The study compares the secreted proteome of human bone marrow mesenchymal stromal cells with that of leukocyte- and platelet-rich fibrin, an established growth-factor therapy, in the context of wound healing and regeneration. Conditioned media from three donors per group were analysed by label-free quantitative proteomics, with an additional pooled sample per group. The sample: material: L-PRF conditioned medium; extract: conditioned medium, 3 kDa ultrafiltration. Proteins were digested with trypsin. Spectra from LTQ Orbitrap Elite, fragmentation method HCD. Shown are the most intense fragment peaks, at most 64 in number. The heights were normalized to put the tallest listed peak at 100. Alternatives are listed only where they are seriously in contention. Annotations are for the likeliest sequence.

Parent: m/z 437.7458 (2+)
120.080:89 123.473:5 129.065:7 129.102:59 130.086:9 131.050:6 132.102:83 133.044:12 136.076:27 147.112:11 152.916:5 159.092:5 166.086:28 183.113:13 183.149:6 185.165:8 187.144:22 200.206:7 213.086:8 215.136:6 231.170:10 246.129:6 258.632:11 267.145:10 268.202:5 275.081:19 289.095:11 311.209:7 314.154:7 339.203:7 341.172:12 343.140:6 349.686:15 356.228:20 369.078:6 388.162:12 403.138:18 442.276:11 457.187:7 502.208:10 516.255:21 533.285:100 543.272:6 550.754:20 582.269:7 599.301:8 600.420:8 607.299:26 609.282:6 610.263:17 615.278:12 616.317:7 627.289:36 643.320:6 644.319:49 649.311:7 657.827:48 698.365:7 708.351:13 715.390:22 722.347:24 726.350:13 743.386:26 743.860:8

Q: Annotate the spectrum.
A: y1 +I (132.10), y2 +V (231.17), b3 +KLN (356.23), b4 +C(+57.02) (516.26), b4^2+ (258.63), b5 +Q (644.32), b6 +V (743.39), b3-NH3 (339.20), b5-NH3 (627.29), a6 (715.39), internal LNC(+57.02) (388.16), internal NC(+57.02)Q (403.14), internal NC(+57.02)QV (502.21), immonium C(cam) (133.04)

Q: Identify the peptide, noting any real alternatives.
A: KLNC(+57.02)QVI [probable, 90%]

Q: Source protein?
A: Peroxiredoxin-1 (PRDX1, Q06830), residues 68 to 74.

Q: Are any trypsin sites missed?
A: Missed cleavage count: 1; located after K1.